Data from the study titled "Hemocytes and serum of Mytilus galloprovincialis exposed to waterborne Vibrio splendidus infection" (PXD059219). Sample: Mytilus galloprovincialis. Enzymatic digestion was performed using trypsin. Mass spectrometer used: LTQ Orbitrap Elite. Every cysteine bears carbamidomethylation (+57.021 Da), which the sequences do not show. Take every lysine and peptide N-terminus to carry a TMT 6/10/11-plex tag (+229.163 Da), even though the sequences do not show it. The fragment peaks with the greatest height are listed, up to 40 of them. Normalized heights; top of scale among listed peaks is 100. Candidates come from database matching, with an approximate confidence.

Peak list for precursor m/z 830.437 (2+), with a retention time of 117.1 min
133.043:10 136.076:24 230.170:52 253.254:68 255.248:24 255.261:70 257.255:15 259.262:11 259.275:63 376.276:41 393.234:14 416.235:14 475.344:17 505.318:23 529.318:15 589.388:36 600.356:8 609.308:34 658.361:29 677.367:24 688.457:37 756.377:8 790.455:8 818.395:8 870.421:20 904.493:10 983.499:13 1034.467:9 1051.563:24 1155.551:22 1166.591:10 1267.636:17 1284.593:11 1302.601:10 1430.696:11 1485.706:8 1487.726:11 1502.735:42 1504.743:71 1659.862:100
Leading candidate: YTDFNIGDEK (0.99)
Molecular formula: C69[13C]8H116N14[15N]2O24; Monoisotopic mass: 1658.8557 Da; Intensity explained: 44%; Backbone bonds with an ion: 8 of 9; Protein match: Fibrinogen-related protein 6 (FREP6, E6ZCD8); Residues: 140-149; Measured neutral mass: 1658.859 Da; Residues the ladder does not order: G7-D8
Peak labels:
mz,ion
376.276,y1
505.318,y2
677.367,y4
790.455,y5
904.493,y6
1051.563,y7
1166.591,y8
1267.636,y9
393.234,b1
609.308,b3
756.377,b4
870.421,b5
983.499,b6
1155.551,b8
1284.593,b9
1659.862,prec
136.076,immonium Y
230.170,tag ion